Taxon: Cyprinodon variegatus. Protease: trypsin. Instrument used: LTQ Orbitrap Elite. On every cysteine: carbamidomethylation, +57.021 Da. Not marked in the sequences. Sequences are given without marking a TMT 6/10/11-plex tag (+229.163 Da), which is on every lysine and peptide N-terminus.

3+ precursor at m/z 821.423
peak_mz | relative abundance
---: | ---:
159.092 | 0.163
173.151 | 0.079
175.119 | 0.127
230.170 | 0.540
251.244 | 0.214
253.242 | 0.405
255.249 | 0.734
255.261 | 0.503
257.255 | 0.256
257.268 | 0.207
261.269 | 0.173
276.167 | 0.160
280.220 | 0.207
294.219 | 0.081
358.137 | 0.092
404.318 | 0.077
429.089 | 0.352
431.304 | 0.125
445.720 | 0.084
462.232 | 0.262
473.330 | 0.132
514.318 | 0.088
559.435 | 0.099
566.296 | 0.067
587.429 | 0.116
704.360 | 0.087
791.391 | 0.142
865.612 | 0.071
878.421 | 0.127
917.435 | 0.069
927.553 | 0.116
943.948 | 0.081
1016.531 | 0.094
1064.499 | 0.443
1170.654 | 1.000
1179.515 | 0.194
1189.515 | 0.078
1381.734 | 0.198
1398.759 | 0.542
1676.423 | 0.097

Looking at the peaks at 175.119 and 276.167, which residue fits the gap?
The two peaks differ by 101.048; this matches threonine (T), residue mass 101.048.

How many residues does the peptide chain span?
The peptide is 17 residues long.

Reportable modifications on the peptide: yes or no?
No.

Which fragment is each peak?
175.119	y(1) +R
276.167	y(2) +T
462.232	y(4) +GE
704.360	y(6) +IE
791.391	y(7) +S
878.421	y(8) +S
1064.499	y(9) +W
1179.515	y(10) +D
587.429	b(1) +K
294.219	b(1)++
1170.654	b(6)
1398.759	b(8) +ID
1381.734	b(8)-NH3
559.435	a(1)
358.137	int. NQD
159.092	W immonium
230.170	intact tag

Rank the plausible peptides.
  KPENQDIDWSSIEGETR: almost certain

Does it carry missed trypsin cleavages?
None present.

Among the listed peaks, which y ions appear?
y1, y2, y4, y6, y7, y8, y9 and y10.

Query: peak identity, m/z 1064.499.
m/z 1064.499, ion y(9), the last 9 residues (WSSIEGETR), charge 1+.

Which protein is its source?
Lymphocyte cytosolic protein 1 (L-plastin) (A0A3Q2DJV7), residues 372 to 388.